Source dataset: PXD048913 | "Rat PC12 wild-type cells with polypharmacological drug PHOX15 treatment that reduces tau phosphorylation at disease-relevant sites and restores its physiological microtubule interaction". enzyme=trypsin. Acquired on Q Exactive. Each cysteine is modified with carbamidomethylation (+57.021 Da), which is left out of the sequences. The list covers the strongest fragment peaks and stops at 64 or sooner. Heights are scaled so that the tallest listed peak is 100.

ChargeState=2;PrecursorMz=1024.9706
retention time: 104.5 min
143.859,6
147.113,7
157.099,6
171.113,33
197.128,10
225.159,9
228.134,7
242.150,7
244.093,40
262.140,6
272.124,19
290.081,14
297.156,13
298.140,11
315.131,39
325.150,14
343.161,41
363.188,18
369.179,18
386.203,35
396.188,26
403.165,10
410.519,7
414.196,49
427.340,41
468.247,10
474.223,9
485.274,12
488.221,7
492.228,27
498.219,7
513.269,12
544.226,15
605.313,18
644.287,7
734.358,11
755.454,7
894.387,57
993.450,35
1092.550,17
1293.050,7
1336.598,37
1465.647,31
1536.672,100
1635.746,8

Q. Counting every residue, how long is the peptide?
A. Its length is 19 residues.

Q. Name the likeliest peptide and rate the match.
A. AVGDAVAEDEVVCEIETDK
Reliability: almost certain

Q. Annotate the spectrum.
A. 1536.672 [y13], 894.387 [y7], 414.196 [b5], 343.161 [b4], 244.093 [internal-GDA], 1336.598 [y11], 993.450 [y8], 386.203 [a5], 171.113 [b2], 1465.647 [y12], 492.228 [y4], 396.188 [b5-H2O], 272.124 [internal-VGD], 605.313 [y5], 363.188 [y3], 325.150 [b4-H2O], 290.081 [internal-CE], 485.274 [a6], 513.269 [b6], 734.358 [y6], 403.165 [internal-CEI], 474.223 [y4-H2O], 1635.746 [y14], 488.221 [internal-EVVC], 147.113 [y1], 228.134 [b3], 242.150 [internal-AVA], 262.140 [y2], 157.099 [internal-VG]

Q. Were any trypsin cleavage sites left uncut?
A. Missed cleavages: none.

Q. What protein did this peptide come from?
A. Dihydrolipoyllysine-residue succinyltransferase component of 2-oxoglutarate dehydrogenase complex, mitochondrial (Dlst, Q01205), residues 93 to 111.

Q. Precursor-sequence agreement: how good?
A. Calculation gives m/z 1024.9701, hence an error of +0.5 ppm.